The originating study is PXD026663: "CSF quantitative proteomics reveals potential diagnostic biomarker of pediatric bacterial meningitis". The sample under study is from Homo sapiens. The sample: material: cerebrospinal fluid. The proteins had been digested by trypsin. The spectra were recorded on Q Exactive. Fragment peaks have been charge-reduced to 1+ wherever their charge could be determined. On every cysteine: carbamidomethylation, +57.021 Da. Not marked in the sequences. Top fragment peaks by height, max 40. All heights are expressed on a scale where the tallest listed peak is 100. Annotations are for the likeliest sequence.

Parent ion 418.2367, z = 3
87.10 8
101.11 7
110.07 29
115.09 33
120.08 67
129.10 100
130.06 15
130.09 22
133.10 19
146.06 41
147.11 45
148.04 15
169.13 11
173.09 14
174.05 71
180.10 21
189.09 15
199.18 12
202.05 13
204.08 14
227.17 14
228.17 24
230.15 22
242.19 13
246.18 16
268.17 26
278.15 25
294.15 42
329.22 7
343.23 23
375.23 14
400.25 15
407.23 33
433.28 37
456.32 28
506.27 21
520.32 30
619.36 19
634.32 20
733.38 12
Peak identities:
ion	m/z
y(1)	147.11
y(2)	294.15
y(3)	407.23
y(4)	520.32
b(2)	242.19
b(3)	329.22
b(5)	634.32
b(6)	733.38
y(1)-18	129.10
y(1)-17	130.09
y(2)-64	230.15
y(3)-64	343.23
y(4)-64	456.32
a(1)	101.11
Match: KLSSW[Dioxidation]VLLM[Oxidation]K [very likely]
Precursor mass error: -1.1 ppm; Share of listed intensity explained: 40%; Cleavages seen: 7 of 9; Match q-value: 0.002; Protein match: Alpha-1-antitrypsin (SERPINA1, P01009); Protein positions: 258-267; Precursor neutral mass: 1251.688 Da; Order not shown by the fragments: K1-L2, S4-W5